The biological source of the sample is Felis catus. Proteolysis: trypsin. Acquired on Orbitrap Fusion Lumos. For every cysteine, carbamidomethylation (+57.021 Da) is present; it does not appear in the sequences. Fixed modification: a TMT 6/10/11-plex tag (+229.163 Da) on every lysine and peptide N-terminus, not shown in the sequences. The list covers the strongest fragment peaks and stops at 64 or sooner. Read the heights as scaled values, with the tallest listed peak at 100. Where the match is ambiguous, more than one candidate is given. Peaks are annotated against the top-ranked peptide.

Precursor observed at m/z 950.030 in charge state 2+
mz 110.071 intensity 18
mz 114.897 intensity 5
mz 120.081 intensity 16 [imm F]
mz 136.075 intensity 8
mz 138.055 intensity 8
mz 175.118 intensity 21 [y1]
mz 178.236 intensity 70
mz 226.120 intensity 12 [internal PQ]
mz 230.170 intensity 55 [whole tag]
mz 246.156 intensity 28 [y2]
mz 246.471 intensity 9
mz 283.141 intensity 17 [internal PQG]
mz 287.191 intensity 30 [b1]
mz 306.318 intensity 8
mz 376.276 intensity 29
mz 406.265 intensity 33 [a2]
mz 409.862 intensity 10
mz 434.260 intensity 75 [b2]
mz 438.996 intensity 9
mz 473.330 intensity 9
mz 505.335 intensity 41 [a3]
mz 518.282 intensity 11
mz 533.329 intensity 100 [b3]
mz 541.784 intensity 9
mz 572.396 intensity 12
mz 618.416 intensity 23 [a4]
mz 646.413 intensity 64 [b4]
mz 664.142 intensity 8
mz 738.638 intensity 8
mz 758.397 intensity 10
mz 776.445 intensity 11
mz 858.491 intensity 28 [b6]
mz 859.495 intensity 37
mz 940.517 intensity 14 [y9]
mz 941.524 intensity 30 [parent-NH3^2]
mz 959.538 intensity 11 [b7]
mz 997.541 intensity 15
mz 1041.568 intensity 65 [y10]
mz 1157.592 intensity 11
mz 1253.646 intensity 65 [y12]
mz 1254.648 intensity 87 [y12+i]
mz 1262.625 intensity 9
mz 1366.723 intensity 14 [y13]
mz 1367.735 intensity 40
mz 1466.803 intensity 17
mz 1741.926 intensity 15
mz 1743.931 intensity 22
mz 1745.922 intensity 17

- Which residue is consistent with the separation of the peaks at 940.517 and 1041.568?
  The peaks are 101.051 apart, matching threonine (T) with residue mass 101.048.

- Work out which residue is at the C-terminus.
  That is arginine (R).

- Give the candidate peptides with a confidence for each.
  GFVLPDTPQGLLGEAR - 99%

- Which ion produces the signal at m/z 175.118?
  The signal at m/z 175.118 is annotated y1: the last residue (R), charge 1+.